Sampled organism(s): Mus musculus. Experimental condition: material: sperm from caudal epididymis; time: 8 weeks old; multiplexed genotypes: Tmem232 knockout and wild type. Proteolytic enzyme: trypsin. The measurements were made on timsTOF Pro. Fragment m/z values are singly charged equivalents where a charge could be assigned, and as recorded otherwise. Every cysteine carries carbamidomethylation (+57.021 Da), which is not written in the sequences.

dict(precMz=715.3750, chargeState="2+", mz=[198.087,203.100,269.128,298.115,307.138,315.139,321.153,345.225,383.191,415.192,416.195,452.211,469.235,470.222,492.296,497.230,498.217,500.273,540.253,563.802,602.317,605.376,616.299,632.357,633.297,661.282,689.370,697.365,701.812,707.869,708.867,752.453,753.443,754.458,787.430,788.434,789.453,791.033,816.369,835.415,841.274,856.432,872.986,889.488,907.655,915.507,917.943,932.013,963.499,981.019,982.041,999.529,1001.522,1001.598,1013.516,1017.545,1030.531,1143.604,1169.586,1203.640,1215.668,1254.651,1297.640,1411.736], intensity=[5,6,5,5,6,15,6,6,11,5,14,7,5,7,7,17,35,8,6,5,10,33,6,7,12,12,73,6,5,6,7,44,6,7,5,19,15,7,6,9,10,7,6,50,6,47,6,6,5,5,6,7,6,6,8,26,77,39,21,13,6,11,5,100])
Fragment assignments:
* 345.225 = y3 +AVR
* 492.296 = y4 +F
* 605.376 = y5 +L
* 752.453 = y6 +F
* 915.507 = y7 +Y
* 1030.531 = y8 +D
* 1143.604 = y9 +L
* 1013.516 = y8-NH3
* 563.802 = y9-NH3++
* 198.087 = b2-H2O
* 269.128 = b3-H2O
* 383.191 = b4-NH3
* 497.230 = b5-H2O
* 498.217 = b5-NH3
* 661.282 = b6-NH3
Top candidate: QSALDYFLFAVR
Probability correct: 99%
Elemental formula: C68H100N16O18 | Theoretical neutral mass: 1428.7402 Da | Matched intensity: 37% | Bonds covered: 7 of 11 | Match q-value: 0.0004 | Source protein: Opioid growth factor receptor (Ogfr, Q99PG2) | Protein positions: 241-252 | Protein's organism: Mus musculus | Measured neutral mass: 1428.735 Da